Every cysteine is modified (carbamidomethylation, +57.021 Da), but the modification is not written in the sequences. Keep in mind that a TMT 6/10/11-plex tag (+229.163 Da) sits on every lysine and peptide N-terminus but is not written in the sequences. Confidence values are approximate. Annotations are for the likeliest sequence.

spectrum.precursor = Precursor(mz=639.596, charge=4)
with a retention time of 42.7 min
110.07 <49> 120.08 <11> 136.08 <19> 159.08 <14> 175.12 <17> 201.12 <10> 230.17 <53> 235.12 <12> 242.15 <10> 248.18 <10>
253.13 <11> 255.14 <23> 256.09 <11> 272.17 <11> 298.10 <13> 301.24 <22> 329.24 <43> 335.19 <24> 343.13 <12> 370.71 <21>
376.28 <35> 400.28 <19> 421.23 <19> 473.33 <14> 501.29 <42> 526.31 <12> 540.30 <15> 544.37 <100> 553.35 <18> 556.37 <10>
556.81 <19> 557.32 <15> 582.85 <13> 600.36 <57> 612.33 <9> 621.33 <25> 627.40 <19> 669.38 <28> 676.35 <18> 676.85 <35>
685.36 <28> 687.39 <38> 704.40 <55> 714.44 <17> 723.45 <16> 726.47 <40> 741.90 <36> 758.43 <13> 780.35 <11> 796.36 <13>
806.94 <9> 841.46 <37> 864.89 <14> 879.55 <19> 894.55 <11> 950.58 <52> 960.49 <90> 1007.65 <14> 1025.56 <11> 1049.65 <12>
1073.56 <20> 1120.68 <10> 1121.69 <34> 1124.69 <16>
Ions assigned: 110.07 is immonium H, 159.08 is int(SA), 230.17 is whole tag, 242.15 is int(LQ), 298.10 is int(HC), 376.28 is y1, 421.23 is y5^2, 501.29 is b3, 544.37 is y3, 556.81 is y8^2, 600.36 is b4, 612.33 is y9-18^2, 621.33 is y9^2, 669.38 is b5-18, 676.35 is y10-18^2, 676.85 is y10-17^2, 685.36 is y10^2, 687.39 is b5, 704.40 is y4, 741.90 is y11^2, 758.43 is b6, 841.46 is y5, 960.49 is b8, 1073.56 is b9
Interpretation: EAAVSASDILQESAIHCPAK
Confidence in the match: almost certain, 99%
Modifications: only the fixed ones; Chemical formula: C104[13C]8H185N27[15N]2O36S; Monoisotopic mass: 2554.3467 Da; Share of listed intensity explained: 55%; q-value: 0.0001; Measured neutral mass: 2554.355 Da; Residues whose order the peaks leave open: E1-A3, S7-D8, S13-I15, P18-A19
Further peaks fit a co-eluting peptide: VAGVAVPALPR/2 at m/z 639.91, with 175.12 is y1, 272.17 is y2, 400.28 is b2, 553.35 is y5, 556.37 is b4, 627.40 is b5, 723.45 is y7, 726.47 is b6, 950.58 is y10, 1007.65 is b9

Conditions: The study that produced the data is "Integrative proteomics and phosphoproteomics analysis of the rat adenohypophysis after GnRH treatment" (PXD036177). The sample was sourced from Rattus norvegicus. Recorded for this sample: material: adenohypophysis; multiplexed conditions: negative control and GnRH (gonadorelin) treated. Proteins were cut into peptides with trypsin. Instrument: Q Exactive HF; fragmentation: HCD.